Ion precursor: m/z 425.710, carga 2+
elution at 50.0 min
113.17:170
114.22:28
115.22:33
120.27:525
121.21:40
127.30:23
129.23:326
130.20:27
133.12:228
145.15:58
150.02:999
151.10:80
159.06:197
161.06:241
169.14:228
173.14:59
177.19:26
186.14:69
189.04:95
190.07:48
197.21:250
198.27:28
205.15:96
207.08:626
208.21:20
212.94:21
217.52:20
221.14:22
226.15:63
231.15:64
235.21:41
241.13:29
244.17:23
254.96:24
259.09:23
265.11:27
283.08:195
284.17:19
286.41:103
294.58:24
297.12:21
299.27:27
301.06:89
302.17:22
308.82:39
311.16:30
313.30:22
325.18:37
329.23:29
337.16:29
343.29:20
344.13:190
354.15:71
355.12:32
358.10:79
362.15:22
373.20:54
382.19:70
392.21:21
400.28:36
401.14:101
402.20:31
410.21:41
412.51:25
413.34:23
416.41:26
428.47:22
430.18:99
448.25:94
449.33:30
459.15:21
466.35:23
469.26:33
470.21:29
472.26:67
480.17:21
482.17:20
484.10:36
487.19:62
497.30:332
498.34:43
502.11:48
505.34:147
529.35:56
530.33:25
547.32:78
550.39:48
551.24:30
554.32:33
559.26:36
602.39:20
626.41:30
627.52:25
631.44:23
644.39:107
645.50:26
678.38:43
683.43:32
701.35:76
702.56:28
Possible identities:
- DGKPVFGM | 98%
Mods: none; Molecular formula: C38H59N9O11S; Backbone bonds with an ion: 5 of 7; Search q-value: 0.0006; Residues whose order the peaks leave open: D1-G2, P4-V5
Peak assignments: {"120.27": "imm. F", "145.15": "a2", "150.02": "y1", "173.14": "b2", "189.04": "y2-H2O", "207.08": "y2", "283.08": "b3-H2O", "301.06": "b3", "354.15": "y3", "497.30": "b5", "498.34": "b5 M+1", "644.39": "b6", "645.50": "b6 M+1", "678.38": "y6", "701.35": "b7"}

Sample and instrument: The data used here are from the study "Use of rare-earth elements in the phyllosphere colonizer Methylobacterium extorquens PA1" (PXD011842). Organism(s): Methylorubrum extorquens PA1. Proteins were cut into peptides with trypsin. Measured on Orbitrap Fusion (HCD). Fragment m/z values are accurate only to about 0.5.